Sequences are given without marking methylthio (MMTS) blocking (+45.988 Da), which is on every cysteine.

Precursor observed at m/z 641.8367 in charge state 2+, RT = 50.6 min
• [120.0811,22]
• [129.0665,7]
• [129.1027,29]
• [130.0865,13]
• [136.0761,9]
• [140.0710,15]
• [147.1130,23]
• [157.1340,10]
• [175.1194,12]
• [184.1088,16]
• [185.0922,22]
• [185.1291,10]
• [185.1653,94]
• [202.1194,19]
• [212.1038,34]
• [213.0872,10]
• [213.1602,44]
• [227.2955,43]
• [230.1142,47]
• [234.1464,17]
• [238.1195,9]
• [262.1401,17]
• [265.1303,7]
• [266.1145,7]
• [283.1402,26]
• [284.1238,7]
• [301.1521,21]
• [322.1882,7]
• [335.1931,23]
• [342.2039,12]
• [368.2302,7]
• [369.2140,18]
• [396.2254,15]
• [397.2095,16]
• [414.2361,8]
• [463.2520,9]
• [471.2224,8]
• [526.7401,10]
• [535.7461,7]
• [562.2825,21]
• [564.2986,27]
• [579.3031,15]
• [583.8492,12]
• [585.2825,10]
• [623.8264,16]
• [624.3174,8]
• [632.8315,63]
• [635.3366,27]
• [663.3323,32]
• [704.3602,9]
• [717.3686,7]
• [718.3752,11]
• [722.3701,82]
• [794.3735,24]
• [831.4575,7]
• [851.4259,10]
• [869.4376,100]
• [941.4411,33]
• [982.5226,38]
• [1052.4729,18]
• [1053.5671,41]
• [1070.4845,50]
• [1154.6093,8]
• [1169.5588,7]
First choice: QTALFSATQTSK (prob. 99%)
Chemical formula: C55H91N15O20
Theoretical neutral mass: 1281.6565 Da
Cleavages seen: 11 of 11
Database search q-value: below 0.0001
Fragment assignments: 120.08 [imm F] | 129.10 [y1-H2O] | 130.09 [y1-NH3] | 147.11 [y1] | 157.13 [internal AL-CO] | 185.13 [internal AL] | 202.12 [a2] | 212.10 [b2-H2O] | 213.09 [b2-NH3] | 230.11 [b2] | 234.15 [y2] | 283.14 [b3-H2O] | 284.12 [b3-NH3] | 301.15 [b3] | 335.19 [y3] | 396.23 [b4-H2O] | 397.21 [b4-NH3] | 414.24 [b4] | 463.25 [y4] | 564.30 [y5] | 632.83 [precursor-H2O^2] | 635.34 [y6] | 704.36 [y7-H2O] | 722.37 [y7] | 851.43 [y8-H2O] | 869.44 [y8] | 982.52 [y9] | 1053.57 [y10] | 1154.61 [y11]

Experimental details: The specimen is from Arabidopsis thaliana. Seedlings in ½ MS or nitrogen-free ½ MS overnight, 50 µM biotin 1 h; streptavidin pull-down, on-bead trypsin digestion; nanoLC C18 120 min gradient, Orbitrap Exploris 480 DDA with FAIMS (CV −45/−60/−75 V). Experimental condition: strain: Col-0; material: seedlings, 7-day-old; extract: streptavidin pull-down of biotinylated proteins, on-bead trypsin digest. Proteins were subjected to digestion with trypsin. The mass spectrometer used was Orbitrap Exploris 480, with HCD as the fragmentation method.